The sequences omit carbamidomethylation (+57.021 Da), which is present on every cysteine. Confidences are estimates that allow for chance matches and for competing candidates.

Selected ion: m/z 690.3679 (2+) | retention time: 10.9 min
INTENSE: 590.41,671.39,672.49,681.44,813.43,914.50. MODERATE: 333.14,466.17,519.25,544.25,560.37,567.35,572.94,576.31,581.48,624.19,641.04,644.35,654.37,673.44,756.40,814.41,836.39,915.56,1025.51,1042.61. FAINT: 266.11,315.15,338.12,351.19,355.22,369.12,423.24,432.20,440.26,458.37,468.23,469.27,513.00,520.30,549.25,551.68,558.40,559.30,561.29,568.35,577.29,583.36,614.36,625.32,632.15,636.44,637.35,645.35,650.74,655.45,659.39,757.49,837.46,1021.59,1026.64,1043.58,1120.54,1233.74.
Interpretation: VTHQTGPDGQVIK (99%)
Modified residues: none; Molecular formula: C59H98N18O20; Calculated mass: 1378.7205 Da; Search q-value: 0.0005; From protein: Succinate--CoA ligase [ADP-forming] subunit beta (sucC, P80886); Position in protein: 82-94; Protein's organism: Bacillus subtilis; Precursor neutral mass: 1378.721 Da
Ions assigned:
* 338.12 = b3
* 466.17 = b4
* 544.25 = y5
* 549.25 = b5-H2O
* 567.35 = b5
* 568.35 = b5 isotope
* 581.48 = y11-H2O++
* 590.41 = y11++
* 624.19 = b6
* 625.32 = b6 isotope
* 641.04 = y12++
* 659.39 = y6
* 681.44 = p-H2O++
* 756.40 = y7
* 757.49 = y7 isotope
* 813.43 = y8
* 814.41 = y8 isotope
* 836.39 = b8
* 837.46 = b8 isotope
* 914.50 = y9
* 915.56 = y9 isotope
* 1021.59 = b10
* 1025.51 = y10-NH3
* 1026.64 = y10-NH3 isotope
* 1042.61 = y10
* 1043.58 = y10 isotope
* 1120.54 = b11
* 1233.74 = b12

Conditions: The material is from Bacillus subtilis subsp. subtilis str. 168. It compares small protein enrichment on small-pore solid phase material, alternative proteases to trypsin (Lys-C, Arg-C, chymotrypsin) and a proteogenomic search database, and applies the protocol to cells grown under 14 conditions. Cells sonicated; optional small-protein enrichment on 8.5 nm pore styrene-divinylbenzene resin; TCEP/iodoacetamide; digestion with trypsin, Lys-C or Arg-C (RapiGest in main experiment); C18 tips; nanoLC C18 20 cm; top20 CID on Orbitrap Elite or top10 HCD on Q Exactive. Sample details: strain: 168 trp+; material: cells (intracellular proteins); extract: Lys-C digest; method: LTQ Orbitrap Elite, CID. Proteins were digested with trypsin. Ion dissociation was performed by CID. Low-resolution MS/MS; allow 0.5 m/z on fragment masses.